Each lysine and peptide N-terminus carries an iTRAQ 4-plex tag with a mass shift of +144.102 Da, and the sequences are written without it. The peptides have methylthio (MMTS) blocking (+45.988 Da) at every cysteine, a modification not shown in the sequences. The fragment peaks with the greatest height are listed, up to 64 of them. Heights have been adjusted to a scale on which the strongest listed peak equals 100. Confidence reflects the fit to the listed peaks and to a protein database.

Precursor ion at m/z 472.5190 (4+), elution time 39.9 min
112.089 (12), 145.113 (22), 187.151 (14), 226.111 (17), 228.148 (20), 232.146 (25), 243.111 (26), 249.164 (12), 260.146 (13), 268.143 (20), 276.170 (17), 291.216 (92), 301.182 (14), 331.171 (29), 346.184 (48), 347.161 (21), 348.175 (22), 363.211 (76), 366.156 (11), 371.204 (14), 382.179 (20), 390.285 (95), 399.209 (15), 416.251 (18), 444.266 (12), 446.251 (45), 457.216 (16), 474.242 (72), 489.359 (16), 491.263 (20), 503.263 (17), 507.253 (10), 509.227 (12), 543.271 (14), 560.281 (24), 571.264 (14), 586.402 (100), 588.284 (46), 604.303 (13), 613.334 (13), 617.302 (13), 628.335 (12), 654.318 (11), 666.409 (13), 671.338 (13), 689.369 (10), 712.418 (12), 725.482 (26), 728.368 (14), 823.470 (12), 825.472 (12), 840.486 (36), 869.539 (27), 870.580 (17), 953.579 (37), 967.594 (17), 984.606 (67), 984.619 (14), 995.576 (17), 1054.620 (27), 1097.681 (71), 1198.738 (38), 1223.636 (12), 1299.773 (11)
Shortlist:
#1 SNQNTTLNQRPVVK (confidence 0.99)
Molecular formula: C74[13C]6H139N25[15N]2O25 | Monoisotopic mass: 1886.0577 Da | Precursor mass error: -5.7 ppm | Backbone bonds with an ion: 11 of 13 | Protein's organism: Acidithiobacillus ferrooxidans | Measured neutral mass: 1886.047 Da | Stretches of unproven order: S1-N2, Q9-R10
Assigned peaks: 586.40 = y4, 390.29 = y2, 291.22 = y1, 474.24 = b3, 1097.68 = y8, 984.61 = y7, 346.18 = b2, 588.28 = b4, 446.25 = a3, 1198.74 = y9, 725.48 = y5-NH3, 870.58 = y6, 967.59 = y7-NH3, 457.22 = b3-NH3, 489.36 = y3, 399.21 = int NQR, 571.26 = b4-NH3, 1299.77 = y10

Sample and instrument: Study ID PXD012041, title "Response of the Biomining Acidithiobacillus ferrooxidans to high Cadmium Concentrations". Organism: Acidithiobacillus ferrooxidans ATCC 53993. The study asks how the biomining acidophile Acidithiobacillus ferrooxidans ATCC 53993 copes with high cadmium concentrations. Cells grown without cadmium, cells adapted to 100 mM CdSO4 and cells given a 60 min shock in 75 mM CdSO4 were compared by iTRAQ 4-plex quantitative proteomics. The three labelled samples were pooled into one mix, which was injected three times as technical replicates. Sample conditions: strain: ATCC 53993; material: cells; itraq mix: control (114), adapted to 100 mM CdSO4 (115), 60 min shock in 75 mM CdSO4 (116). Cleaved with trypsin. Acquired on TripleTOF 5600.